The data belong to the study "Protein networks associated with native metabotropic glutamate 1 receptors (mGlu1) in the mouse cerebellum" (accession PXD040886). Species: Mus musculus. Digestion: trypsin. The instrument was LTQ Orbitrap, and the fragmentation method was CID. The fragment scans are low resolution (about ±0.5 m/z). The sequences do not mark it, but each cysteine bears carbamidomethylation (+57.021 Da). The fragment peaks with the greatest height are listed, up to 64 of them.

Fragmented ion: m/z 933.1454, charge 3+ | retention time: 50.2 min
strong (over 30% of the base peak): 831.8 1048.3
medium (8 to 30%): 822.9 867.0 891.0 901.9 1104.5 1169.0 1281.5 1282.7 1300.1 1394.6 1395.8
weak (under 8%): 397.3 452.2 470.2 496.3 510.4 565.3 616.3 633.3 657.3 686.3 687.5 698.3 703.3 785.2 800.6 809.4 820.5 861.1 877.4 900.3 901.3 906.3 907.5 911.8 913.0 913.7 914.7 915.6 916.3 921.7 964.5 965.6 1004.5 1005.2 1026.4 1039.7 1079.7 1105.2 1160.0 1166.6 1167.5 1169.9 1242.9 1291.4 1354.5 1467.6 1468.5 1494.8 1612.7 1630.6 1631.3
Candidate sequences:
* AQNM(ox)EISNLYIYDTVLLLANAFHK: 0.99
Mods: oxidation on M4
Elemental formula: C127H197N31O38S
Calculated monoisotopic mass: 2796.4157 Da
Intensity explained: 30%
Cleavages seen: 10 of 23
Protein match: Glutamate receptor ionotropic, delta-2 (Grid2, Q61625)
Organism: Mus musculus
Observed mass: 2796.414 Da
Termini: one end was not made by the enzyme
Assignments: 616.3 y(5) | 686.3 b(6)-NH3 | 687.5 y(6) | 703.3 b(6) | 809.4 y(14)++ | 822.9 y(21)-H2O+++ | 867.0 y(22)+++ | 891.0 y(15)++ | 1004.5 y(17)++ | 1048.3 y(18)++ | 1104.5 y(19)++ | 1169.0 y(20)++ | 1242.9 y(21)++ | 1300.1 y(22)++